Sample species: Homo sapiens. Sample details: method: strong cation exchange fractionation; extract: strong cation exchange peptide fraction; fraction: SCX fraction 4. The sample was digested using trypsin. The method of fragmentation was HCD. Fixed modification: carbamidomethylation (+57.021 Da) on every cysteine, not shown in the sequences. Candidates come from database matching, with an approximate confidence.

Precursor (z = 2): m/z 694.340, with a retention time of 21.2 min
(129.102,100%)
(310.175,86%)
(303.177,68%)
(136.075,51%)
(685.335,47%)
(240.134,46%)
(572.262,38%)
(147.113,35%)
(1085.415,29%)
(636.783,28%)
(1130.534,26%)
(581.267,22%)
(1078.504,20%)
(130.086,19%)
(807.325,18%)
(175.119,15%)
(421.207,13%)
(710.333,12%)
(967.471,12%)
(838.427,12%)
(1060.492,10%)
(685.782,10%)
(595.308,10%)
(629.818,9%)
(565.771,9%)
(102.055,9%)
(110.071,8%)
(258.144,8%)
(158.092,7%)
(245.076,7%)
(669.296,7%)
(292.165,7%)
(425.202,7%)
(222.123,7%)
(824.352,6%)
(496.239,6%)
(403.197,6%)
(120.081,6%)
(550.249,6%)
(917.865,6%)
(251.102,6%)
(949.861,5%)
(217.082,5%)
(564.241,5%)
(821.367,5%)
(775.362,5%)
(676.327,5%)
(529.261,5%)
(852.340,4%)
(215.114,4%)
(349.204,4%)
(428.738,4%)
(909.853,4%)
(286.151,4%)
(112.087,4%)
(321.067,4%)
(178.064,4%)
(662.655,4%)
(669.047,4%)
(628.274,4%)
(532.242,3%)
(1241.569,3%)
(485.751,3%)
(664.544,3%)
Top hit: EKYEKDVADYK
Assignment confidence: 99%
Modifications: none
Molecular formula: C62H94N14O22
Monoisotopic mass: 1386.6667 Da
Matched intensity: 61%
Cleavages seen: 10 of 10
Protein: High mobility group protein B3 (HMGB3, O15347)
Species: Homo sapiens
Measured neutral mass: 1386.665 Da
Order not shown by the fragments: none
Labelled peaks: y1 +K (147.11); y2 +Y (310.18); y3 +D (425.20); y4 +A (496.24); y5 +V (595.31); y6 +D (710.33); y7 +K (838.43); y8 +E (967.47); y9 +Y (1130.53); y9++ (565.77); y10++ +K (629.82); b2 +EK (258.14); b3 +Y (421.21); b4 +E (550.25); b9 (1078.50); b10 +Y (1241.57); y1-H2O (129.10); y1-NH3 (130.09); y2-H2O (292.17); b2-H2O (240.13); b3-H2O (403.20); b4-H2O (532.24); b6-H2O (775.36); b9-H2O (1060.49); a1 (102.06); precursor-H2O++ (685.34); imm(Y) (136.08)